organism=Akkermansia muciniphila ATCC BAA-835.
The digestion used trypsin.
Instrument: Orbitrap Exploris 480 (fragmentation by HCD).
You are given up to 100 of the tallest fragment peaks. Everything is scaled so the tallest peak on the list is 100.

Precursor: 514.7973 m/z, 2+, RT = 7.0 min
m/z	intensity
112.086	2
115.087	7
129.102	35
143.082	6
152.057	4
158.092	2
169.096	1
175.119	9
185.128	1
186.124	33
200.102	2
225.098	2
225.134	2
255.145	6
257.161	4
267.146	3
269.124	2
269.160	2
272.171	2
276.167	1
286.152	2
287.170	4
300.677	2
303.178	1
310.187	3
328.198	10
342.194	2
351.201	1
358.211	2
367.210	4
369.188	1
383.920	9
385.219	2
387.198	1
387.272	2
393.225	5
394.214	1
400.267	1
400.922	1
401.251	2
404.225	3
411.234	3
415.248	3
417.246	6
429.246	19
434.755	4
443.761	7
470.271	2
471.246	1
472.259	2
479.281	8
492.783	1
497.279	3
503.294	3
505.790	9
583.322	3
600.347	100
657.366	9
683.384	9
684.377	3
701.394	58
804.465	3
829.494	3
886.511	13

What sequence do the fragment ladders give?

Precursor (2+) at m/z 514.7973: neutral mass 1027.580 Da.

The y-ion series, read from the C-terminus, with a start of 19.018 (water plus a proton):
y1 175.119: +156.101 = R
y2 303.178: +128.059 = Q
y3 404.225: +101.047 = T
y4 503.294: +99.069 = V
y5 600.347: +97.053 = P
y6 701.394: +101.047 = T
y7 829.494: +128.100 = K
y8 886.511: +57.017 = G
From the final y ion to the whole peptide (MH+): 142.08 = perhaps A + A

b-ion series, N-terminus onward, starting at 1.007 (a proton):
b2 143.082: +142.075 = perhaps A + A
b3 200.102: +57.020 = G
b4 328.198: +128.096 = K
b5 429.246: +101.048 = T

These singly charged ions give only part of the sequence: {142.075}GKTPVTQR.

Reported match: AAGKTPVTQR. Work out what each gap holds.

142.075 = AA (calculated 142.074)
Peptide mass: 1027.577 Da (calculated).

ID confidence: very high, 99%
Interpreted peaks: y1 175.119, y2 303.178, y3 404.225, y4 503.294, y5 600.347, y5(2+) 300.677, y6 701.394, y6(2+) 351.201, y7 829.494, y7(2+) 415.248, y8 886.511, y8(2+) 443.761, y9(2+) 479.281, b2 143.082, b3 200.102, b4 328.198, b5 429.246, y1-NH3 158.092, y2-NH3 286.152, y3-NH3 387.198, y5-NH3 583.322, y6-H2O 683.384, y6-H2O(2+) 342.194, y8-H2O(2+) 434.755, y9-H2O(2+) 470.271, b4-H2O 310.187, b5-H2O 411.234, a2 115.087, a5 401.251, p-H2O(2+) 505.790, int GK 186.124, int AGK 257.161, int GKT-H2O 269.160, int GKT 287.170, int AGKT 358.211, imm R-NH3 112.086